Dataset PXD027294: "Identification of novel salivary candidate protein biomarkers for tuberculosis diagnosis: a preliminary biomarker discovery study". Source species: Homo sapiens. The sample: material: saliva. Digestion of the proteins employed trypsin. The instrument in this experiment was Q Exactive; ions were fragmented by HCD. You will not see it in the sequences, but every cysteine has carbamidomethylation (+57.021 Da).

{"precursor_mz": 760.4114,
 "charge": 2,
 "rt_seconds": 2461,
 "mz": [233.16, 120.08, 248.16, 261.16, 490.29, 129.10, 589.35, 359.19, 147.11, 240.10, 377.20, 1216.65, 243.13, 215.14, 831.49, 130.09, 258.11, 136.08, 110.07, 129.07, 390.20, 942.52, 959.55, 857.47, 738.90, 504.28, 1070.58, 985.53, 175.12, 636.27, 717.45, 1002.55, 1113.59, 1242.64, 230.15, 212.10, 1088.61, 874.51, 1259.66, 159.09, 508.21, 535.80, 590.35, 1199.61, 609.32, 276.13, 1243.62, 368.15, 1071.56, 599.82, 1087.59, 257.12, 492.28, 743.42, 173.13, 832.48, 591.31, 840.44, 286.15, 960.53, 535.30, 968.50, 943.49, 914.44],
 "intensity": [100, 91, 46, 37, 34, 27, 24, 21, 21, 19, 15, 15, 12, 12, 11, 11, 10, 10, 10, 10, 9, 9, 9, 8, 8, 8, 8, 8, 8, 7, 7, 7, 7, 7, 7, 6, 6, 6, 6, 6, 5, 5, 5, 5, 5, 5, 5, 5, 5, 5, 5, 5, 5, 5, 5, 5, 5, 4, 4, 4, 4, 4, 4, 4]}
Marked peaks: no assignments
Proposed peptides: no peptide assigned
Precursor neutral mass: 1518.808 Da